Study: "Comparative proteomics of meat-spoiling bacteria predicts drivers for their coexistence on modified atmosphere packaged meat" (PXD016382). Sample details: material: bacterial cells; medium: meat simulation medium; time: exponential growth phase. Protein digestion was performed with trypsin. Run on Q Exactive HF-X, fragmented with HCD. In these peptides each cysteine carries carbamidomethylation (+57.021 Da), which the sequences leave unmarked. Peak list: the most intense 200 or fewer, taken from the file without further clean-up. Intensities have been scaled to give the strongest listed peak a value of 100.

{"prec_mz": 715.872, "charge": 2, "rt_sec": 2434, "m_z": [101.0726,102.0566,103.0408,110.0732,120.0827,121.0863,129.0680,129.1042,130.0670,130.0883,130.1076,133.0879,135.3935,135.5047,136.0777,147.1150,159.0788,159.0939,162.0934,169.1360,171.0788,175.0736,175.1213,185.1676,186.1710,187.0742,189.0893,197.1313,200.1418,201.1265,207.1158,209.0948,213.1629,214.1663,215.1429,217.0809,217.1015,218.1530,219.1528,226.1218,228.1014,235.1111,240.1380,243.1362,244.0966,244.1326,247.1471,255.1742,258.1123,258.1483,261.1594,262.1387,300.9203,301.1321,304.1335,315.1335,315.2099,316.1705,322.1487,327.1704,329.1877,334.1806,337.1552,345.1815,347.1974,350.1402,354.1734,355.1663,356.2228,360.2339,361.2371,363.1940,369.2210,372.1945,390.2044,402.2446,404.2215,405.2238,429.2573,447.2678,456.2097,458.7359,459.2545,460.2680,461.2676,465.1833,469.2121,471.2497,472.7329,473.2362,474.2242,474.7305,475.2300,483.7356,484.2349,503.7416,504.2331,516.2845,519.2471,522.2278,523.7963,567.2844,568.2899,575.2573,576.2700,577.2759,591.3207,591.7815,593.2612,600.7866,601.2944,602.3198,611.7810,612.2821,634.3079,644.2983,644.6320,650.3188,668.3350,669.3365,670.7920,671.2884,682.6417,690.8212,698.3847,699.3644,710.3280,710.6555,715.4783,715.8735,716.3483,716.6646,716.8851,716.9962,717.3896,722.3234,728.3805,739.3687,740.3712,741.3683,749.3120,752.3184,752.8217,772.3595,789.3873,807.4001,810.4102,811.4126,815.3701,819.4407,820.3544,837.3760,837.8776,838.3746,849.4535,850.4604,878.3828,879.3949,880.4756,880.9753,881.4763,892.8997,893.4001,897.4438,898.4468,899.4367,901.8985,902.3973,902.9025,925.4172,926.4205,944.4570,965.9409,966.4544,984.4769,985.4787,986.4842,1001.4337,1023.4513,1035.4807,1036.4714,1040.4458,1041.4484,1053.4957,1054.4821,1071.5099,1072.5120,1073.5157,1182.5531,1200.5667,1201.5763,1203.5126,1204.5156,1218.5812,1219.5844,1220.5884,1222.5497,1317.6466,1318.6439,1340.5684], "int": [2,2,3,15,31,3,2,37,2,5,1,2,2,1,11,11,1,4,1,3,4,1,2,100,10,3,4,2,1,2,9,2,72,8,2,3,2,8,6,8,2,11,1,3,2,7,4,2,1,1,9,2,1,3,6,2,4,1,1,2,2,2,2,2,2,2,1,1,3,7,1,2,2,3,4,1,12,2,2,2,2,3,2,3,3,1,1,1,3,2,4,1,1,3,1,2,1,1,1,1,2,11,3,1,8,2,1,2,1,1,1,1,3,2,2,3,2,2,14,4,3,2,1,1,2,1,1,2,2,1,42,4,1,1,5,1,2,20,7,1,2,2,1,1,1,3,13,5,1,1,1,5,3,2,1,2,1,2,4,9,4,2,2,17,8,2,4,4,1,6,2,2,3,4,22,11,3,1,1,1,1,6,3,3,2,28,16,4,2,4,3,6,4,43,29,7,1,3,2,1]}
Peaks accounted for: 147.1150 y1, 218.1530 y2, 347.1974 y3, 404.2215 y4, 567.2844 y5, 668.3350 y6, 739.3687 y7, 810.4102 y8, 897.4438 y9, 984.4769 y10, 1071.5099 y11, 1218.5812 y12, 1317.6466 y13, 213.1629 b2, 360.2339 b3, 447.2678 b4, 129.1042 y1-18, 130.0883 y1-17, 200.1418 y2-18, 201.1265 y2-17, 329.1877 y3-18, 650.3188 y6-18, 483.7356 y10-18^2+, 1053.4957 y11-18, 1054.4821 y11-17, 1200.5667 y12-18, 600.7866 y12-18^2+, 429.2573 b4-18, 516.2845 b5-18, 185.1676 a2, 715.8735 precursor^2+, 159.0788 internal SA, 175.0736 internal SS, 187.0742 internal GE, 207.1158 internal FS-28, 217.1015 internal FS-18, 219.1528 internal VF-28, 226.1218 internal AAT-18, 235.1111 internal FS, 244.1326 internal AAT, 247.1471 internal VF, 258.1123 internal GEA, 316.1705 internal VFS-18, 334.1806 internal VFS, 350.1402 internal YGE, 102.0566 imm(E), 120.0827 imm(F), 136.0777 imm(Y), 121.0863 imm(F) 13C, 130.1076 y1-18 13C, 186.1710 a2 13C, 214.1663 b2 13C, 361.2371 b3 13C, 405.2238 y4 13C, 484.2349 y10-18^2+ 13C, 568.2899 y5 13C, 669.3365 y6 13C, 740.3712 y7 13C, 741.3683 y7 13C2, 811.4126 y8 13C, 898.4468 y9 13C, 985.4787 y10 13C, 986.4842 y10 13C2, 1072.5120 y11 13C, 1073.5157 y11 13C2, 1201.5763 y12-18 13C, 1219.5844 y12 13C, 1220.5884 y12 13C2, 1318.6439 y13 13C
Putative IDs:
  IVFSSSAATYGEAK | 99%
Mods: none; Intensity explained: 65%; Backbone bonds with an ion: 13 of 13; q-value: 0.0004; Taxon: Carnobacterium divergens; Precursor neutral mass: 1429.729 Da; Residues whose order the peaks leave open: none